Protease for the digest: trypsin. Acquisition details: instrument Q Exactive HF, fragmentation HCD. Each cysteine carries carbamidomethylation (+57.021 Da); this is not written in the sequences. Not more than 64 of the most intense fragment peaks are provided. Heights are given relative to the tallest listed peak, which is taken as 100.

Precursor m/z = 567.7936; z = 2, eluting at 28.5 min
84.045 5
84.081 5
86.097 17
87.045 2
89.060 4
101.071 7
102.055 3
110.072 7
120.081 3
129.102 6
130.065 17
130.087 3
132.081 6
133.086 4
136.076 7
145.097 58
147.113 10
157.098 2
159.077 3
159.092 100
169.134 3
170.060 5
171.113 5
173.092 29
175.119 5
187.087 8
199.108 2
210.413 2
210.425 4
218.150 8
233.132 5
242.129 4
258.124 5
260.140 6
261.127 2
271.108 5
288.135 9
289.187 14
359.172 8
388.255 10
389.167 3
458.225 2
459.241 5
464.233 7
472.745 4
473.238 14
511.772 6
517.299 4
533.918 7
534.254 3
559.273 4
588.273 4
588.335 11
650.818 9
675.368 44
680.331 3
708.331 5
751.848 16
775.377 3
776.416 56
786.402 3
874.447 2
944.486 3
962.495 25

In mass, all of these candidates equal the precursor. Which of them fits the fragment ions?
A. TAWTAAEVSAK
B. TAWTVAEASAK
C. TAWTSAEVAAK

Option C.

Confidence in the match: 0.99
Identified fragments:
147.113 → y1 +K
218.150 → y2 +A
289.187 → y3 +A
388.255 → y4 +V
517.299 → y5 +E
588.335 → y6 +A
675.368 → y7 +S
776.416 → y8 +T
962.495 → y9 +W
173.092 → b2 +TA
359.172 → b3 +W
129.102 → y1-H2O
130.087 → y1-NH3
944.486 → y9-H2O
472.745 → y9-H2O(2+)
473.238 → y9-NH3(2+)
145.097 → a2
159.077 → SA internal
171.113 → VA internal
258.124 → AW internal
260.140 → WT-CO internal
288.135 → WT internal
389.167 → TSAE internal
84.045 → imm E-H2O
84.081 → imm K-NH3
102.055 → imm E
159.092 → imm W